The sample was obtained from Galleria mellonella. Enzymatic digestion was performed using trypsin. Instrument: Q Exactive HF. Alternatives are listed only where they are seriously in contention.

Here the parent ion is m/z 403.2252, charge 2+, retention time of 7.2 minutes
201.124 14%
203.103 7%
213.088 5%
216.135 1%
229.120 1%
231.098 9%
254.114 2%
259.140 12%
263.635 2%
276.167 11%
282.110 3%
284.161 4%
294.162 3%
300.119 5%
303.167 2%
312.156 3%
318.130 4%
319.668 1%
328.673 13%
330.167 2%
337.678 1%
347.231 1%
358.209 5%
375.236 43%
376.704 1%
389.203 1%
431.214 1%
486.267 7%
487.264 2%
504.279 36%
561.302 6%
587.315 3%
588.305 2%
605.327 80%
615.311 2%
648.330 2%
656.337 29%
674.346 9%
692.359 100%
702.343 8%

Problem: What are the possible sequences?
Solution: LSTEVTR
ID confidence: secure, 99%

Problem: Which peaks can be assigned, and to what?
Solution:
- y2, 276.17
- y3, 375.24
- y4, 504.28
- y5, 605.33
- y5^2+, 303.17
- y6, 692.36
- b2, 201.12
- b4, 431.21
- y2-17, 259.14
- y3-17, 358.21
- y4-18, 486.27
- y5-18, 587.32
- y5-17, 588.31
- y5-18^2+, 294.16
- y6-18, 674.35
- y6-18^2+, 337.68
- b3-18, 284.16
- int(TE-28), 203.10
- int(TE-18), 213.09
- int(EV), 229.12
- int(TE), 231.10
- int(STE-18), 300.12
- int(TEV-18), 312.16
- int(STE), 318.13
- int(TEV), 330.17

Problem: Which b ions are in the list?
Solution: b2 and b4.

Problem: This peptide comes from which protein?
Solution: Spermine oxidase-like isoform X1 (LOC113510349, A0ABM3MB18), residues 257 to 263 (shared; other genes: 3).

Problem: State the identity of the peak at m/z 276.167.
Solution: Peak at m/z 276.167, assigned y2: the last 2 residues (TR), charge 1+.